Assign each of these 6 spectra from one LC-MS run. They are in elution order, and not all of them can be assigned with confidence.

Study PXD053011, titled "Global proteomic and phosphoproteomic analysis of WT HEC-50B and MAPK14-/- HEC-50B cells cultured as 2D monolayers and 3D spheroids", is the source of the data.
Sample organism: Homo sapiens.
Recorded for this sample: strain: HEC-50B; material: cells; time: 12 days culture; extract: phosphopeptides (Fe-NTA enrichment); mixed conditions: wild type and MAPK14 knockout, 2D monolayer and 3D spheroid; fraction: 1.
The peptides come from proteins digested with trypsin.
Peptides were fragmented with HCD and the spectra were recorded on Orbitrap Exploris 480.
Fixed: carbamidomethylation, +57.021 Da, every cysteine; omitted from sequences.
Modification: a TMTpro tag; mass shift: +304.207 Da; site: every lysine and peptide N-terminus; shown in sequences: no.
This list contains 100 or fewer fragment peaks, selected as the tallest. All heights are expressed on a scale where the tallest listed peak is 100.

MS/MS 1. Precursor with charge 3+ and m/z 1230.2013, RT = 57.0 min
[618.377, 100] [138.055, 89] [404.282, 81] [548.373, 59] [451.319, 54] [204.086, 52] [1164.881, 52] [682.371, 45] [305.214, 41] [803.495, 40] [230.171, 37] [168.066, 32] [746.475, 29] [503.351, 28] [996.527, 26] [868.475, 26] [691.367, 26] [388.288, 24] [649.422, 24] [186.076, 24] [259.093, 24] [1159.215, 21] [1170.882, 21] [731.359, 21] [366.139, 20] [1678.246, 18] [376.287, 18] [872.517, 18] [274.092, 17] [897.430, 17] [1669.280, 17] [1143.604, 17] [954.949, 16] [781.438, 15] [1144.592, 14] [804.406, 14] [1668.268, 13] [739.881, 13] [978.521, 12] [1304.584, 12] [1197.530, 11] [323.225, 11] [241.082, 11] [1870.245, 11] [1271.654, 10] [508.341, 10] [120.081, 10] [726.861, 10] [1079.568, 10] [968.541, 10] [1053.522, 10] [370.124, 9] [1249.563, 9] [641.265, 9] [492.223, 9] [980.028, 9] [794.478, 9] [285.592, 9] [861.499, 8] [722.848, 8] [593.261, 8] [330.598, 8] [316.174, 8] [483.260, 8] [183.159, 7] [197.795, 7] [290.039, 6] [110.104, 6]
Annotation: 451.319 -> y1+, 649.422 -> y3+, 746.475 -> y4+, 803.495 -> y5+, 731.359 -> y10++, 404.282 -> b1+, 503.351 -> b2+, 618.377 -> b3+, 781.438 -> b4+, 868.475 -> b5+, 996.527 -> b6+, 1143.604 -> b7+, 1271.654 -> b8+, 872.517 -> y6-H3PO4+, 682.371 -> y10-H3PO4++, 722.848 -> y10-NH3++, 739.881 -> y11-H3PO4++, 804.406 -> y12-H3PO4++, 897.430 -> y14-H3PO4++, 954.949 -> y15-H3PO4++, 978.521 -> b6-H2O+, 376.287 -> a1+, 968.541 -> a6+, 1197.530 -> precursor-H3PO4+++, 492.223 -> internal-DYGR, 120.081 -> F immonium, 305.214 -> intact tag
Best hit: VVDYSQFQES(ph)DDADEDYGRDS(ph)GPPTK
P(correct): 0.99
Also possible: none
PTMs: phosphorylation on S10 and phosphorylation on S21
Formula: C139[13C]14H230N34[15N]4O63P2
Share of listed intensity explained: 48%
Cleavages seen: 13 of 25
Protein: Nuclear ubiquitous casein and cyclin-dependent kinase substrate 1 (NUCKS1, Q9H1E3)
Position in protein: 10-35
Measured neutral mass: 3687.582 Da
Order not fixed by the main ion series: E9-D16, Y17-S21, P24-T25

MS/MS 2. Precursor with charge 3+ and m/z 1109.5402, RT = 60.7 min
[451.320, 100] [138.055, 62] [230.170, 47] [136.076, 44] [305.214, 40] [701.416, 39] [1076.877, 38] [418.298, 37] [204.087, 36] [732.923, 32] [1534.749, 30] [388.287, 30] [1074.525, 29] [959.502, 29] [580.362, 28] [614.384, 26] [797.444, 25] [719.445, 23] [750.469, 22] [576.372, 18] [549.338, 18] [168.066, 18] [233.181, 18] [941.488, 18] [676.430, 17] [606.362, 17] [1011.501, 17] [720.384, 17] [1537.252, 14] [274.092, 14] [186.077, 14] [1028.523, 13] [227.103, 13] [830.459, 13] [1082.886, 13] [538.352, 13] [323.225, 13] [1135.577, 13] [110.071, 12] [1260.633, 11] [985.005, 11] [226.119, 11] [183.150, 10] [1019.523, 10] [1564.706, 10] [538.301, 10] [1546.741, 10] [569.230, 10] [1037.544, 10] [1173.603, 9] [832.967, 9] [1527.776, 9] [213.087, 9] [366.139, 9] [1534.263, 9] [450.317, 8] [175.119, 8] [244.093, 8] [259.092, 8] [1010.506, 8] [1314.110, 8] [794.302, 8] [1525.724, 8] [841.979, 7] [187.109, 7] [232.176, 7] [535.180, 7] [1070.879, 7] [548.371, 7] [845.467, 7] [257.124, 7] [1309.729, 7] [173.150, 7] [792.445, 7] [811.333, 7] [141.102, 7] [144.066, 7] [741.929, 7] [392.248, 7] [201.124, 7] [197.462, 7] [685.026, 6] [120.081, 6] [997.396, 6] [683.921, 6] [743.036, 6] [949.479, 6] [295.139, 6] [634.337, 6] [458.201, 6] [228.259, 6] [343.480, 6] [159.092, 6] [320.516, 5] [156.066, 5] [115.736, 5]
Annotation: 451.320 -> y1+, 614.384 -> y2+, 701.416 -> y3+, 830.459 -> y4+, 959.502 -> y5+, 1074.525 -> y6+, 1173.603 -> y7+, 1260.633 -> y8+, 1564.706 -> y11+, 418.298 -> b1+, 549.338 -> b2+, 606.362 -> b3+, 719.445 -> b4+, 576.372 -> b5++, 941.488 -> y5-H2O+, 732.923 -> b8-H3PO4++, 797.444 -> b9-H3PO4++, 832.967 -> b10-H3PO4++, 985.005 -> b13-H3PO4++, 1028.523 -> b14-H3PO4++, 1135.577 -> b16-H3PO4++, 1076.877 -> precursor-H3PO4+++, 187.109 -> internal-SV, 259.092 -> internal-EE, 136.076 -> Y immonium, 305.214 -> intact tag
Best hit: LMGIKS(ph)EDEAGCSSVDEESYK
P(correct): 0.98
Also possible: none
PTMs: phosphorylation on S6
Formula: C119[13C]21H228N27[15N]6O52PS2
Share of listed intensity explained: 44%
Cleavages seen: 14 of 20
Protein: Arginine/serine-rich coiled-coil protein 2 (RSRC2, Q7L4I2)
Position in protein: 371-391
Measured neutral mass: 3325.599 Da
Order not fixed by the main ion series: S6-A10, G11-S13

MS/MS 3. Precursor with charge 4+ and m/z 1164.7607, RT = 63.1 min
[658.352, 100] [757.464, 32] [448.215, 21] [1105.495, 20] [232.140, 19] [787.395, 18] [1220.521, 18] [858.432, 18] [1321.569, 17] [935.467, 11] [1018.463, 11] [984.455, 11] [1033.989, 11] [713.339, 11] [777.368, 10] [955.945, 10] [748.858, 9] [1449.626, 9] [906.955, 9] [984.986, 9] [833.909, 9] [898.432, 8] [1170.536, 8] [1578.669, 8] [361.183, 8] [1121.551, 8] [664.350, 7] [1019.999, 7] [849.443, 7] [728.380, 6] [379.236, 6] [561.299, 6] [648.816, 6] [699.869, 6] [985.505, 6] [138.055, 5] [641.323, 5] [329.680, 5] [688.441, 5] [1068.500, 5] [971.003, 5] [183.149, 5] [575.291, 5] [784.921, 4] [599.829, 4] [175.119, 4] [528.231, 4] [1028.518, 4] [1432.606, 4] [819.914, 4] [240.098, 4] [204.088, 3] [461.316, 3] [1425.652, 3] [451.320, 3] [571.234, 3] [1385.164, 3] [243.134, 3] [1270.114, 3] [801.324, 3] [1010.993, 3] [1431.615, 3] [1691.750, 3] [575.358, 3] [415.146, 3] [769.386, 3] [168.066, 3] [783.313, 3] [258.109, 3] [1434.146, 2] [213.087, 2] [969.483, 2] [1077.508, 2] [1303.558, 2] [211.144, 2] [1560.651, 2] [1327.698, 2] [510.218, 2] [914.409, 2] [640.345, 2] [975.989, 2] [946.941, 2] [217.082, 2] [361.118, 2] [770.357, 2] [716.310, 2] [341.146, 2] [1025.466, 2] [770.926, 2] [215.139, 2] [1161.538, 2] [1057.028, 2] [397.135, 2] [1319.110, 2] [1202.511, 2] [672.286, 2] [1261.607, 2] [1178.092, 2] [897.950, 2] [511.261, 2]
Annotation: 175.119 -> y1+, 232.140 -> y2+, 361.183 -> y3+, 448.215 -> y4+, 561.299 -> y5+, 658.352 -> y6+, 329.680 -> y6++, 787.395 -> y7+, 858.432 -> y8+, 1018.463 -> y9+, 1105.495 -> y10+, 1220.521 -> y11+, 1321.569 -> y12+, 1449.626 -> y13+, 1578.669 -> y14+, 1691.750 -> y15+, 461.316 -> b1+, 575.358 -> b2+, 688.441 -> b3+, 648.816 -> b8++, 713.339 -> b9++, 748.858 -> b10++, 777.368 -> b11++, 833.909 -> b12++, 898.432 -> b13++, 955.945 -> b14++, 984.455 -> b15++, 1033.989 -> b16++, 1077.508 -> b17++, 1170.536 -> b19++, 640.345 -> y6-H2O+, 641.323 -> y6-NH3+, 769.386 -> y7-H2O+, 1202.511 -> y11-H2O+, 1303.558 -> y12-H2O+, 1431.615 -> y13-H2O+, 1432.606 -> y13-NH3+, 716.310 -> y13-H2O++, 1560.651 -> y14-H2O+, 757.464 -> b4-H3PO4+, 379.236 -> b4-H3PO4++, 935.467 -> b5-NH3+, 511.261 -> b6-H2O++, 575.291 -> b7-H2O++, 599.829 -> b8-H3PO4++, 1327.698 -> b9-H3PO4+, 664.350 -> b9-H3PO4++, 699.869 -> b10-H3PO4++, 728.380 -> b11-H3PO4++, 784.921 -> b12-H3PO4++, 849.443 -> b13-H3PO4++, 906.955 -> b14-H3PO4++, 946.941 -> b14-H2O++, 1028.518 -> b17-H3PO4++, 1068.500 -> b17-H2O++, 1057.028 -> b18-H3PO4++, 1121.551 -> b19-H3PO4++, 1161.538 -> b19-H2O++, 1178.092 -> b20-H3PO4++, 1319.110 -> b22-H3PO4++, 1434.146 -> b24-H3PO4++, 183.149 -> internal-PL-CO, 211.144 -> internal-PL, 215.139 -> internal-LE-CO, 217.082 -> internal-DT, 240.098 -> internal-QE-H2O, 243.134 -> internal-LE, 258.109 -> internal-QE, 361.118 -> internal-CAE, 571.234 -> internal-PSQEE
Best hit: RNLS(ph)PSQEEAGLEDGVSGEIS(ph)DTELEQTDSCAEPLSEGR
P(correct): 0.80
Also possible: RNLS(ph)PSQEEAGLEDGVSGEISDT(ph)ELEQTDSCAEPLSEGR (0.15)
Protein: Poly(A)-specific ribonuclease PARN (PARN, O95453)
Position in protein: 567-605
Measured neutral mass: 4655.014 Da

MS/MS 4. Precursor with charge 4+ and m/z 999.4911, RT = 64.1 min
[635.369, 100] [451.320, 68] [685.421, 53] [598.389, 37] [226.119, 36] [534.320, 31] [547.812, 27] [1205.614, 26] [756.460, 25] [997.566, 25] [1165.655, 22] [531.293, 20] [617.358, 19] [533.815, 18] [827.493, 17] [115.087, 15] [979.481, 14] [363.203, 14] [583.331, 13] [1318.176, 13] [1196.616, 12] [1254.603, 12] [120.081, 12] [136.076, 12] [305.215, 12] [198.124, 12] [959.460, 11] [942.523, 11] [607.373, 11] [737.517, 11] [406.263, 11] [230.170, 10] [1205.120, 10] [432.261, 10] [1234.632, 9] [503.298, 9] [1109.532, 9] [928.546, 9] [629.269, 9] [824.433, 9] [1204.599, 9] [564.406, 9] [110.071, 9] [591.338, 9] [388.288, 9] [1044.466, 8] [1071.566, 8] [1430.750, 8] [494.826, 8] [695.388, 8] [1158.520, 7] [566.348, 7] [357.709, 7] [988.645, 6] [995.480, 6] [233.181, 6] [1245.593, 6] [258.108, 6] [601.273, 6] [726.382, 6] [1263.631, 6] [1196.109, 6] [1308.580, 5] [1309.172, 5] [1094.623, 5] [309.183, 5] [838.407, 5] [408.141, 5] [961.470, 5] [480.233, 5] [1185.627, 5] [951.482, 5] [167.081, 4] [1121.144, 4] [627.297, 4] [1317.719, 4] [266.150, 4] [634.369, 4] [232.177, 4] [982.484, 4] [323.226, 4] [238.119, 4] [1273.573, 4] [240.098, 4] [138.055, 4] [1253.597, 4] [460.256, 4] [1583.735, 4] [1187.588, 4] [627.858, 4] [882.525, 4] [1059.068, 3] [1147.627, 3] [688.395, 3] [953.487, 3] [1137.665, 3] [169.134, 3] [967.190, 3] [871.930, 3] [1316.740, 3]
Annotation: 451.320 -> y1+, 598.389 -> y2+, 685.421 -> y3+, 756.460 -> y4+, 827.493 -> y5+, 942.523 -> y6+, 1071.566 -> y7+, 1234.632 -> y8+, 1430.750 -> y10+, 1583.735 -> y25++, 406.263 -> b1+, 534.320 -> b2+, 635.369 -> b3+, 928.546 -> b6+, 1263.631 -> b9+, 1205.120 -> y19-H3PO4++, 1245.593 -> y19-NH3++, 617.358 -> b3-H2O+, 997.566 -> b7-H3PO4+, 1094.623 -> b8-H3PO4+, 1165.655 -> b9-H3PO4+, 607.373 -> a3+, 198.124 -> internal-PQ-CO, 226.119 -> internal-PQ, 258.108 -> internal-DAA, 266.150 -> internal-PAP, 408.141 -> internal-YED, 629.269 -> internal-PPVS(ph)PA, 726.382 -> internal-PTEERL, 120.081 -> F immonium, 136.076 -> Y immonium, 305.215 -> intact tag, 1205.614 -> y19-H3PO4++ isotope
Best hit: TQTPPVS(ph)PAPQPTEERLPSS(ph)PVYEDAASFK
P(correct): 0.70
Also possible: TQTPPVS(ph)PAPQPTEERLPS(ph)SPVYEDAASFK (0.15); TQTPPVS(ph)PAPQPT(ph)EERLPSSPVYEDAASFK (0.10)
Protein: Src substrate cortactin (CTTN, Q14247)
Position in protein: 399-428
Measured neutral mass: 3993.935 Da

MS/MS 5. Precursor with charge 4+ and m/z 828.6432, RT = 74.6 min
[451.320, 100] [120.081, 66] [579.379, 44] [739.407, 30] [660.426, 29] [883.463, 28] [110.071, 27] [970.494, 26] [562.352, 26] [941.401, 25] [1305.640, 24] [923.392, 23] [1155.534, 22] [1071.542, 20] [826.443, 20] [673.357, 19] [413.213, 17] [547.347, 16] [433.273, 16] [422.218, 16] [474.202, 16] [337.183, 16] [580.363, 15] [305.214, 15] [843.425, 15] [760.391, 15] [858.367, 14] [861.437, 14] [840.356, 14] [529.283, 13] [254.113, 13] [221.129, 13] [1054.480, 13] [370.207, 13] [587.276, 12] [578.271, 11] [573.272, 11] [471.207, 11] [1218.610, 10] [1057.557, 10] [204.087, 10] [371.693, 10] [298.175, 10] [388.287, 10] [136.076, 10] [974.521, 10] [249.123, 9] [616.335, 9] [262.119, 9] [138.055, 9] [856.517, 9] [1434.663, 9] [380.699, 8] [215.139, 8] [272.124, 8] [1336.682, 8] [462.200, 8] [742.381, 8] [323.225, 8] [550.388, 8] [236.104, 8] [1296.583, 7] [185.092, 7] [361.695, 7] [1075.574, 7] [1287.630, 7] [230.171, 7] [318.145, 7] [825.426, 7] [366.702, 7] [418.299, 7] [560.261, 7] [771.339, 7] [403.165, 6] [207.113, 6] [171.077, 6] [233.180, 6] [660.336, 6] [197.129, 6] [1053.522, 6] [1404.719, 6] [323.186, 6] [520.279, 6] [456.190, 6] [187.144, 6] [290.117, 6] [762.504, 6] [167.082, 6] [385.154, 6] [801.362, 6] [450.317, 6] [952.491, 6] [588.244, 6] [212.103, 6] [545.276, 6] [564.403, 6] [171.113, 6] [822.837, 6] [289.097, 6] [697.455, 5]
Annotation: 451.320 -> y1+, 579.379 -> y2+, 739.407 -> y3+, 370.207 -> y3++, 826.443 -> y4+, 883.463 -> y5+, 970.494 -> y6+, 1071.542 -> y7+, 1218.610 -> y8+, 1305.640 -> y9+, 1404.719 -> y10+, 433.273 -> b1+, 771.339 -> b4+, 858.367 -> b5+, 1434.663 -> b10+, 562.352 -> y2-NH3+, 361.695 -> y3-NH3++, 952.491 -> y6-H2O+, 1053.522 -> y7-H2O+, 1287.630 -> y9-H2O+, 616.335 -> b3-H3PO4+, 673.357 -> b4-H3PO4+, 760.391 -> b5-H3PO4+, 840.356 -> b5-H2O+, 861.437 -> b6-H3PO4+, 941.401 -> b6-H2O+, 974.521 -> b7-H3PO4+, 1054.480 -> b7-H2O+, 1075.574 -> b8-H3PO4+, 1155.534 -> b8-H2O+, 1336.682 -> b10-H3PO4+, 167.082 -> internal-PS-H2O, 171.113 -> internal-AV, 185.092 -> internal-PS, 187.144 -> internal-TL-CO, 197.129 -> internal-TL-H2O, 212.103 -> internal-NP, 215.139 -> internal-TL, 221.129 -> internal-TF-CO, 249.123 -> internal-TF, 254.113 -> internal-PSS-H2O, 262.119 -> internal-FN, 272.124 -> internal-PSS, 289.097 -> internal-CQ, 290.117 -> internal-SMA, 403.165 -> internal-PSSM, 474.202 -> internal-PSSMA, 573.272 -> internal-PSSMAV, 120.081 -> F immonium, 305.214 -> intact tag
Best hit: QNS(ph)GSTLTFNPSSMAVSFTSGSCQK
P(correct): 0.99
Also possible: none
PTMs: phosphorylation on S3
Formula: C124[13C]14H222N33[15N]4O50PS2
Share of listed intensity explained: 62%
Cleavages seen: 14 of 24
Protein: Dynamin-binding protein (DNMBP, Q6XZF7)
Position in protein: 1377-1401
Measured neutral mass: 3310.544 Da
Order not fixed by the main ion series: N2-G4, T6-N10, P11-A15

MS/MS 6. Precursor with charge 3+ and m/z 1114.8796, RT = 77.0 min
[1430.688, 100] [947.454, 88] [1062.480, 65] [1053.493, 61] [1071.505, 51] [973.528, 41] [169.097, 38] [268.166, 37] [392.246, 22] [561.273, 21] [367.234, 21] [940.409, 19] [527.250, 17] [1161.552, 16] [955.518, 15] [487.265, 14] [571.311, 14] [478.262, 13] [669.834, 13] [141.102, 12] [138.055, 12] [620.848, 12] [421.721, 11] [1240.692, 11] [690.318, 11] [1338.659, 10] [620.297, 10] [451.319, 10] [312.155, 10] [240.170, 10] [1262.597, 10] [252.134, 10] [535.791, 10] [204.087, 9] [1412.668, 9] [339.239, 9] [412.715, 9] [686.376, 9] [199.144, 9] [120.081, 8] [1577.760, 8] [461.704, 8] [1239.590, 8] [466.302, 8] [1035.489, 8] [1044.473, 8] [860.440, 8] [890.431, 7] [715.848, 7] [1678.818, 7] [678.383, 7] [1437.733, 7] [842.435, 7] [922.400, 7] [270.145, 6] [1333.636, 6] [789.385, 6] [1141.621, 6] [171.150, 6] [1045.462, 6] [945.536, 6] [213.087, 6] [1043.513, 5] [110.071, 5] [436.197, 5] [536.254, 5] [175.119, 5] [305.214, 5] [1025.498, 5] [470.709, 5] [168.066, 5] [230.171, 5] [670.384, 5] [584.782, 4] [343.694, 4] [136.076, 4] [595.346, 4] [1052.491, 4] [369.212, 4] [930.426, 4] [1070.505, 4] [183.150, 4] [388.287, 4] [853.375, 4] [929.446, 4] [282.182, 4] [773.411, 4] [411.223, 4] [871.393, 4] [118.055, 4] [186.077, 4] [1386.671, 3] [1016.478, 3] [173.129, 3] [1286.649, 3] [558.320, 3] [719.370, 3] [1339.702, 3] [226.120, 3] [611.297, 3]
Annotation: 175.119 -> y1+, 561.273 -> y7+, 690.318 -> y8+, 789.385 -> y9+, 890.431 -> y10+, 947.454 -> y11+, 392.246 -> b1+, 871.393 -> b5+, 1071.505 -> b7+, 1239.590 -> b9+, 1338.659 -> b10+, 1437.733 -> b11+, 929.446 -> y11-H2O+, 930.426 -> y11-NH3+, 1044.473 -> y12-NH3+, 1412.668 -> y16-NH3+, 558.320 -> b3-H3PO4+, 686.376 -> b4-H3PO4+, 773.411 -> b5-H3PO4+, 853.375 -> b5-H2O+, 860.440 -> b6-H3PO4+, 940.409 -> b6-H2O+, 973.528 -> b7-H3PO4+, 1053.493 -> b7-H2O+, 1141.621 -> b9-H3PO4+, 1240.692 -> b10-H3PO4+, 1043.513 -> a7+, 252.134 -> internal-PAT-H2O, 268.166 -> internal-PAV, 270.145 -> internal-PAT, 282.182 -> internal-LPA, 367.234 -> internal-PAVV, 369.212 -> internal-SLPA, 466.302 -> internal-PAVVV, 595.346 -> internal-PAVVVE, 120.081 -> F immonium, 305.214 -> intact tag
Best hit: SPS(ph)QSSLPAVVVETFPATVNGTVEGGSGAGR
P(correct): 0.85
Also possible: none
PTMs: phosphorylation on S3
Formula: C134[13C]7H230N37[15N]2O52P
Share of listed intensity explained: 46%
Cleavages seen: 12 of 30
Protein: Isoform BIN1-10-13 of Myc box-dependent-interacting protein 1 (BIN1, O00499-9)
Position in protein: 300-330
Measured neutral mass: 3341.617 Da
Order not fixed by the main ion series: P2-S5, S6-L7, P8-A9, V12-N20, G25-G30